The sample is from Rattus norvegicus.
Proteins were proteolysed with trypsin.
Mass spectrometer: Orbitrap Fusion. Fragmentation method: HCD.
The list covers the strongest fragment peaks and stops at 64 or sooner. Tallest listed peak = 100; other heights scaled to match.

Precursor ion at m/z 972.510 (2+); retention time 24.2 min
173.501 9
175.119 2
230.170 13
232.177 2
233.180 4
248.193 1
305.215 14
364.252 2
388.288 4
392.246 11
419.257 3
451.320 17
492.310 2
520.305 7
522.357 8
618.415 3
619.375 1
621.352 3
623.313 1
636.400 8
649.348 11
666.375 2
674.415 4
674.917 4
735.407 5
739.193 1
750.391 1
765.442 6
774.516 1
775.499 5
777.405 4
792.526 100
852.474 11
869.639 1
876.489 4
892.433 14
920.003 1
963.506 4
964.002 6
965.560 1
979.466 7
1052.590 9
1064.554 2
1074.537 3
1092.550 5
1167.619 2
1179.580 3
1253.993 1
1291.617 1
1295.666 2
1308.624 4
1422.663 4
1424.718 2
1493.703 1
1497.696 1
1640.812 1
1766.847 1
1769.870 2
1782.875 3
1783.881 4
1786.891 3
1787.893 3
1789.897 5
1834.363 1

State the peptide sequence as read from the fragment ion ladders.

Precursor neutral mass is 1943.005 Da (m/z 972.510, charge state 2+).

y series, read from the C-terminus, beginning at water plus a proton (19.018):
y1 451.320: +432.302 = K(+304.21)
y2 522.357: +71.037 = A
y3 636.400: +114.043 = N
y4 765.442: +129.042 = E
y5 852.474: +87.032 = S
y6 965.560: +113.086 = L/I
y7 1052.590: +87.030 = S
y8 1167.619: +115.029 = D
y9 1295.666: +128.047 = Q
y10 1424.718: +129.052 = E
Step from the last y ion to MH+: 519.29 = a gap that fits N + T, or Q + S, after taking off the terminal +304.21 (order open)

Start at 1.007 (a proton) and follow the b series from the N-terminus:
b1 392.246: +391.239 = S with the terminal +304.21
b2 520.305: +128.059 = Q
b3 649.348: +129.043 = E
b4 777.405: +128.057 = Q
b5 892.433: +115.028 = D
b6 979.466: +87.033 = S
b7 1092.550: +113.084 = L/I
b8 1179.580: +87.030 = S
b9 1308.624: +129.044 = E
b10 1422.663: +114.039 = N
b11 1493.703: +71.040 = A
Difference between MH+ less water and the last b ion: 432.30 = K(+304.21)

Match: (+304.21)-SQEQDSLSENAK(+304.21), calculated mass 1943.009 Da. The mass differences alone cannot distinguish L from I.

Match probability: 99%
What each peak is:
y1+ +K(+304.21)	451.320
y2+ +A	522.357
y3+ +N	636.400
y4+ +E	765.442
y5+ +S	852.474
y6+ +L	965.560
y7+ +S	1052.590
y8+ +D	1167.619
y9+ +Q	1295.666
y10+ +E	1424.718
b1+ +(+304.21)-S	392.246
b2+ +Q	520.305
b3+ +E	649.348
b4+ +Q	777.405
b5+ +D	892.433
b6+ +S	979.466
b7+ +L	1092.550
b8+ +S	1179.580
b9+ +E	1308.624
b10+ +N	1422.663
b11+ +A	1493.703
y3-NH3+	619.375
b7-H2O+	1074.537
a1+	364.252
a2+	492.310
a3+	621.352
a7+	1064.554
precursor-H2O++	963.506
precursor-NH3++	964.002
intact tag	305.215